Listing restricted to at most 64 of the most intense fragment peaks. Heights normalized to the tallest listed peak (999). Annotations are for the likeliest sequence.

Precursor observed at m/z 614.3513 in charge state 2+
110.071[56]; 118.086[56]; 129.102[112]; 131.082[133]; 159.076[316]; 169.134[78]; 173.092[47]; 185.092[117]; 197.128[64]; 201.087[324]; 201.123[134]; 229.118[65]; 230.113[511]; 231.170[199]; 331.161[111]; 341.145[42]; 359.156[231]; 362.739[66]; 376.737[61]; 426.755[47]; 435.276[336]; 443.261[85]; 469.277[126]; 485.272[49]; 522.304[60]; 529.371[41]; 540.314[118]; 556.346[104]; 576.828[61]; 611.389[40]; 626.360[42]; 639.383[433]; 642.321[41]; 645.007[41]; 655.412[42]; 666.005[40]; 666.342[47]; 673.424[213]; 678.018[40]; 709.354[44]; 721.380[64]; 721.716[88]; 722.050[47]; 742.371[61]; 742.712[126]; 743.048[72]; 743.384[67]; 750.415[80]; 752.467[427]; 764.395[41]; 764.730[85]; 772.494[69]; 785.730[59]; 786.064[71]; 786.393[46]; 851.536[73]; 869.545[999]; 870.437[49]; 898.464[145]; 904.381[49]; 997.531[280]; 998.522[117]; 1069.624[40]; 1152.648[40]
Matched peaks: y1 = 118.086, y2 = 231.170, y5 = 529.371, y7 = 673.424, y8 = 772.494, y9 = 869.545, y9^2 = 435.276, y11 = 1069.624, b2 = 159.076, b3 = 230.113, b4 = 359.156, b10 = 898.464, b11 = 997.531, y7-H2O = 655.412, y9-H2O = 851.536, b4-H2O = 341.145, a2 = 131.082, a4 = 331.161, PV-CO internal = 169.134, AE-CO internal = 173.092, PV internal = 197.128, AE internal = 201.087, PVGSK internal = 469.277, PVGSKA internal = 540.314
Peptide call: SAAEPVGSKAVLV
Assignment confidence: 0.99
Formula: C54H94N14O18; Error: +0.8 ppm; Share of listed intensity explained: 58%; Backbone bonds with an ion: 9 of 12

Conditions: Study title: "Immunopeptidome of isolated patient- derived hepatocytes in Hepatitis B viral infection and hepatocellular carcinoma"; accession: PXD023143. The sample under study is from Homo sapiens. Sample details: extract: HLA-I bound peptides (immunoprecipitation). The peptides went into the measurement without being digested by a protease. Instrument: Orbitrap Fusion Lumos, HCD.